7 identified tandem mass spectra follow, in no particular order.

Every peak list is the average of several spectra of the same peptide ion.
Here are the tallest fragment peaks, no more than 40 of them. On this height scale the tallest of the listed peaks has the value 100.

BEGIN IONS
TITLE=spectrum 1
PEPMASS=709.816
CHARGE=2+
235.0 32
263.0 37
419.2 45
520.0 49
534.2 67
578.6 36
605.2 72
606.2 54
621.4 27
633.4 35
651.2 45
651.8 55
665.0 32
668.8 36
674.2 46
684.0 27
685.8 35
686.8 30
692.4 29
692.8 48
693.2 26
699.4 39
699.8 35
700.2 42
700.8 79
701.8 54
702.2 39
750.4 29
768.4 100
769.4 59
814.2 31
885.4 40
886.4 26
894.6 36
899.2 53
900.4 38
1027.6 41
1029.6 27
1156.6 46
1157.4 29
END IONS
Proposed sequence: VYEGAMYADGSQK
Conf.: 99%
Other candidates: none
Modifications: none
Formula: C61H91N15O22S
Theoretical neutral mass: 1417.6184 Da
Order taken from the database: V1-Y2, G4-A5, G10-K13
Explained peaks:
m/z 768.4: y7
m/z 700.8: p-H2O 2+
m/z 605.2: y6
m/z 534.2: y5
m/z 769.4: y7 M+1
m/z 899.2: y8
m/z 520.0: b5
m/z 1156.6: y11
m/z 419.2: y4
m/z 651.2: b6
m/z 1027.6: y10
m/z 885.4: b8
m/z 263.0: b2
m/z 235.0: a2
m/z 814.2: b7
m/z 1157.4: y11 M+1
m/z 750.4: y7-H2O
m/z 886.4: b8 M+1

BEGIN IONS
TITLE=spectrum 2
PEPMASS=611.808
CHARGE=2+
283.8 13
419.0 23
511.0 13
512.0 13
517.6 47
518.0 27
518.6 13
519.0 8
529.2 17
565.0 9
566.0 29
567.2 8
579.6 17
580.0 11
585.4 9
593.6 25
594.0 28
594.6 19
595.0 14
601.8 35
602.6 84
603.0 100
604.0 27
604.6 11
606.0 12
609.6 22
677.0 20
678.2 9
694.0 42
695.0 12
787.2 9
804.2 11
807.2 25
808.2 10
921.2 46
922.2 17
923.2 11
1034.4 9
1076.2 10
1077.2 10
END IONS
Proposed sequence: STINLQM[Oxidation]GTNK
Conf.: 99%
Other candidates: none
Modifications: oxidation on M7
Formula: C49H87N15O19S
Theoretical neutral mass: 1221.6023 Da
Order taken from the database: S1-T2, G8-N10
Explained peaks:
m/z 603.0: p-H2O 2+
m/z 517.6: y9 2+
m/z 921.2: y8
m/z 694.0: y6
m/z 566.0: y5
m/z 807.2: y7
m/z 419.0: y4
m/z 677.0: y6-NH3
m/z 922.2: y8 M+1
m/z 529.2: b5
m/z 512.0: b5-NH3
m/z 511.0: b5-H2O
m/z 283.8: b3-H2O or y5 2+
m/z 695.0: y6 M+1
m/z 804.2: b7
m/z 1076.2: b10
m/z 808.2: y7 M+1
m/z 787.2: b7-NH3
m/z 1034.4: y9

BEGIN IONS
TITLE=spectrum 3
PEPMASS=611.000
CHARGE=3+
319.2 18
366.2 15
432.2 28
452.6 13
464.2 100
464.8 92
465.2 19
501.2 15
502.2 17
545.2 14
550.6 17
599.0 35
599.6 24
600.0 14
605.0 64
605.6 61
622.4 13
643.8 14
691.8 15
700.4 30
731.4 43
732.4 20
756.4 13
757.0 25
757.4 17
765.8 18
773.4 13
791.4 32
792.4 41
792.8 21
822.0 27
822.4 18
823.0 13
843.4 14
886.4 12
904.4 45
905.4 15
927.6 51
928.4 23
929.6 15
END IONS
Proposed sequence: STLAESSDIPVWLIATK
Conf.: 99%
Other candidates: none
Modifications: none
Formula: C83H135N19O27
Theoretical neutral mass: 1829.9775 Da
Order taken from the database: S1-T2, L3-E5, S6-D8
Explained peaks:
m/z 464.2: y8 2+
m/z 605.0: p-H2O 3+
m/z 927.6: y8
m/z 904.4: b9
m/z 731.4: y6
m/z 792.4: b15 2+
m/z 791.4: b8
m/z 700.4: b13 2+
m/z 432.2: y4
m/z 822.0: y15 2+
m/z 928.4: y8 M+1
m/z 732.4: y6 M+1
m/z 319.2: y3
m/z 502.2: b5
m/z 905.4: b9 M+1
m/z 366.2: y6 2+
m/z 501.2: b10 2+
m/z 843.4: b16 2+
m/z 643.8: b12 2+
m/z 545.2: y5
m/z 452.6: b9 2+
m/z 886.4: b9-H2O

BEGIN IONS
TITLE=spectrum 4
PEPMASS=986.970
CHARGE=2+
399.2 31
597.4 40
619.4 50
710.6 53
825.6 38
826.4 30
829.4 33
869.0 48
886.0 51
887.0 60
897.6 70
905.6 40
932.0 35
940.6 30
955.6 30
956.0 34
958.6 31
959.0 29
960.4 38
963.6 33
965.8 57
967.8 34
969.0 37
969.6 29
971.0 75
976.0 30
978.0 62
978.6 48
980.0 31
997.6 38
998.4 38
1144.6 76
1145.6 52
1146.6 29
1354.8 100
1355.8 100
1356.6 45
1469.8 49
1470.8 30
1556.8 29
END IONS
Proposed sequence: TTLTSDPIFGDDLGAFM[Oxidation]R
Conf.: 99%
Other candidates: none
Modifications: oxidation on M17
Formula: C86H133N21O30S
Theoretical neutral mass: 1971.9248 Da
Order taken from the database: L3-T4, P7-I8, G14-R18
Explained peaks:
m/z 1354.8: y12
m/z 1355.8: y12 M+1
m/z 1144.6: y10
m/z 978.0: p-H2O 2+
m/z 710.6: y6
m/z 1145.6: y10 M+1
m/z 886.0: y16 2+
m/z 619.4: b6
m/z 1469.8: y13
m/z 597.4: y5
m/z 997.6: y9
m/z 825.6: y7
m/z 958.6: b9-H2O
m/z 940.6: y8
m/z 1470.8: y13 M+1
m/z 1556.8: y14

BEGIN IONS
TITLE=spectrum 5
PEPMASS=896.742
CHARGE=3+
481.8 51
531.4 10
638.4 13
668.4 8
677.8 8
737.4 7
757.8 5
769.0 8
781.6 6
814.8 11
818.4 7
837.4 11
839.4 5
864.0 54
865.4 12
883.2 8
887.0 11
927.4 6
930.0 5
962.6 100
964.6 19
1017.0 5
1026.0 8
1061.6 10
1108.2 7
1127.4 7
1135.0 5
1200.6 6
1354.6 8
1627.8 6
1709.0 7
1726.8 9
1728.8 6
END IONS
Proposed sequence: YC[Carbamidomethyl]VGDEISMADIC[Carbamidomethyl]LVPQVYNADR
Conf.: 90%
Other candidates: none
Modifications: carbamidomethylation on C2 and carbamidomethylation on C13
Formula: C114H178N30O39S3
Theoretical neutral mass: 2687.2030 Da
Order taken from the database: Y1-I7, M9-I12, Y19-R23
Explained peaks:
m/z 962.6: y8
m/z 864.0: b15 2+
m/z 481.8: y8 2+
m/z 638.4: y5
m/z 865.4: y7
m/z 814.8: b14 2+
m/z 837.4: b7
m/z 531.4: y9 2+
m/z 1061.6: y9
m/z 1726.8: b15
m/z 1026.0: b18 2+
m/z 677.8: b12 2+
m/z 1354.6: b12
m/z 883.2: y15 2+
m/z 737.4: y6
m/z 1627.8: b14
m/z 1017.0: b18-H2O 2+
m/z 757.8: b13 2+

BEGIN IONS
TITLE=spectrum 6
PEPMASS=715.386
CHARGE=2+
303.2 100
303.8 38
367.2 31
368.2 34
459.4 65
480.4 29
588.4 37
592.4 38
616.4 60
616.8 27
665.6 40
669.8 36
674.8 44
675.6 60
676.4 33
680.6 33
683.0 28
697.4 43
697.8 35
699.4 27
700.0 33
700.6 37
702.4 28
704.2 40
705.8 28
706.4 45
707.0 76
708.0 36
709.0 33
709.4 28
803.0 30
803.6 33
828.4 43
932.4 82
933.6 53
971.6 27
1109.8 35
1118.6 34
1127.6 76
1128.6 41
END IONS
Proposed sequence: VVLSVEQSEGVGAR
Conf.: 99%
Other candidates: none
Modifications: none
Formula: C60H104N18O22
Theoretical neutral mass: 1428.7573 Da
Order taken from the database: S4-V5, Q7-S8, G10-V11, G12-R14
Explained peaks:
m/z 303.2: y3
m/z 932.4: y9
m/z 1127.6: b11
m/z 459.4: y5
m/z 616.4: y12 2+
m/z 933.6: y9 M+1
m/z 706.4: p-H2O 2+
m/z 1128.6: b11 M+1
m/z 588.4: y6
m/z 1118.6: y11
m/z 803.6: y8
m/z 480.4: b5-H2O
m/z 971.6: b9

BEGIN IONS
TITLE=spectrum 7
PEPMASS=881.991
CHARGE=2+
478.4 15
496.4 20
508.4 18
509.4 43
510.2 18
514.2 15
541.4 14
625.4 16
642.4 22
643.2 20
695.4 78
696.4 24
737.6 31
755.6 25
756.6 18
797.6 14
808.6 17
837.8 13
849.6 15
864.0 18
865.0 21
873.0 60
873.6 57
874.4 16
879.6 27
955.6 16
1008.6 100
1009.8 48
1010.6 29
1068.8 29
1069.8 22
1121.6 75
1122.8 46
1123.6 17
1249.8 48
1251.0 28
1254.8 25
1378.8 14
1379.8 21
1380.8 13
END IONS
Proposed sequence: VATLEKIEAIWSQFK
Conf.: 99%
Other candidates: none
Modifications: none
Formula: C83H131N19O23
Theoretical neutral mass: 1761.9665 Da
Order taken from the database: V1-L4, S12-K15
Explained peaks:
m/z 1008.6: y8
m/z 695.4: y5
m/z 1121.6: y9
m/z 873.0: p-H2O 2+
m/z 1249.8: y10
m/z 509.4: y4
m/z 737.6: b7-H2O or y12-H2O 2+
m/z 1068.8: b10
m/z 1251.0: y10 M+1
m/z 879.6: y7
m/z 755.6: b7
m/z 1254.8: b11
m/z 696.4: y5 M+1
m/z 642.4: b6
m/z 1069.8: b10 M+1
m/z 496.4: b5-H2O
m/z 510.2: y4 M+1
m/z 808.6: y6
m/z 955.6: b9
m/z 625.4: b6-NH3
m/z 478.4: b9 2+
m/z 1378.8: y11

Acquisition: The sample is from Danio rerio. The technique used to fragment the peptides was CID. Expect fragment mass errors of up to 0.5 m/z.